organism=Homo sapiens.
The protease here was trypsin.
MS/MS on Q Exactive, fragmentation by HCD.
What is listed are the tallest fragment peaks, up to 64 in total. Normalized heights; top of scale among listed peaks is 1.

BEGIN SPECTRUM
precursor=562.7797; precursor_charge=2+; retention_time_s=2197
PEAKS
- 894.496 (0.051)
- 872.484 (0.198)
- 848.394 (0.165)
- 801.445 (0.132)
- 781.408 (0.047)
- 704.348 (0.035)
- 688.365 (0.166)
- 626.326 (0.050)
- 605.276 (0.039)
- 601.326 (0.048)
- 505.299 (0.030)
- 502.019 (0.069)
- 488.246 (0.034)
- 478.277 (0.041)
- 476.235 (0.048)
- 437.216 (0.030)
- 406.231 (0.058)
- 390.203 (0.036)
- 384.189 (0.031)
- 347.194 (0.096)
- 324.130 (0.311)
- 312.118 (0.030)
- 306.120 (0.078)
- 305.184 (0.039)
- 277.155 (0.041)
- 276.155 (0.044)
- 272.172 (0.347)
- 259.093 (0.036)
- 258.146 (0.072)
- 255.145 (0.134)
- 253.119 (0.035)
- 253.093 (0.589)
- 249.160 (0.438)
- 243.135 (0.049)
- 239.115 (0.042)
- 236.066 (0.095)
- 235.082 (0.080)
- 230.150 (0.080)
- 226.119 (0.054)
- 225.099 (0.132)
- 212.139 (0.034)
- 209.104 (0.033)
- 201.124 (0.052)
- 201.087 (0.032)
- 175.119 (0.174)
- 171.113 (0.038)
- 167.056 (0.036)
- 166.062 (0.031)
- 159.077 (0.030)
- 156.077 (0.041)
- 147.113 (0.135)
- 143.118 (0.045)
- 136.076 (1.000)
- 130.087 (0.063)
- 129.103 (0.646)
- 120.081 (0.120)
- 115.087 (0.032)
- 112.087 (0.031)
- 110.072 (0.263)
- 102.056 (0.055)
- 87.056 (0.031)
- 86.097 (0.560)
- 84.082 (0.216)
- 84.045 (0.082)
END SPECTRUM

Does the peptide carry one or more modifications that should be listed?
None to report.

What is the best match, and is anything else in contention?
YIGSVEEAEK
Match confidence: almost certain, 99%
Also possible: n/a

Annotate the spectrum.
147.113: y1; 276.155: y2; 347.194: y3; 476.235: y4; 605.276: y5; 704.348: y6; 848.394: y8; 277.155: b2; 129.103: y1-H2O; 130.087: y1-NH3; 258.146: y2-H2O; 249.160: a2; 84.045: imm. E-H2O; 84.082: imm. K-NH3; 86.097: imm. L/I; 102.056: imm. E; 136.076: imm. Y